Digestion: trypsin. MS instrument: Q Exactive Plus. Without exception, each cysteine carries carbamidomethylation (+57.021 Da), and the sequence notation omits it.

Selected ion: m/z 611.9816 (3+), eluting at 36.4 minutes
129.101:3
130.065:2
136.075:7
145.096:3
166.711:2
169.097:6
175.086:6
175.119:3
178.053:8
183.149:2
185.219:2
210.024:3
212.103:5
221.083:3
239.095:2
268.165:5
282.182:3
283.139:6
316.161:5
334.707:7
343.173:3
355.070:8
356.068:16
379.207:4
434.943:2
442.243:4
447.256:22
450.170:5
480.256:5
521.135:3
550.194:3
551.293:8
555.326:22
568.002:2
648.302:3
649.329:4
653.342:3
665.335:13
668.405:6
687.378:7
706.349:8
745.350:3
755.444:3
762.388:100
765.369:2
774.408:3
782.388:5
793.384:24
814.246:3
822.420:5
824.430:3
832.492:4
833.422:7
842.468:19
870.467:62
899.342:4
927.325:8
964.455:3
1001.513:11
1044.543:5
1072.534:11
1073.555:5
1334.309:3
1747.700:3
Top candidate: RADVILSDMAPNATGFR
Confidence: firm, 99%
Modifications: none; Elemental formula: C78H128N24O25S; Calculated mass: 1832.9203 Da; Mass error: +1.4 ppm; Intensity explained: 60%; Cleavages seen: 13 of 16; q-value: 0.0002; Order not shown by the fragments: R1-D3, G15-F16
Assigned peaks: 175.119 -> y(1), 379.207 -> y(3), 480.256 -> y(4), 551.293 -> y(5), 665.335 -> y(6), 762.388 -> y(7), 833.422 -> y(8), 964.455 -> y(9), 343.173 -> b(3), 442.243 -> b(4), 555.326 -> b(5), 668.405 -> b(6), 334.707 -> b(6)²⁺, 755.444 -> b(7), 870.467 -> b(8), 1001.513 -> b(9), 1072.534 -> b(10), 648.302 -> y(6)-NH3, 745.350 -> y(7)-NH3, 842.468 -> a(8), 1044.543 -> a(10), 169.097 -> internal-AP, 212.103 -> internal-PN, 283.139 -> internal-APN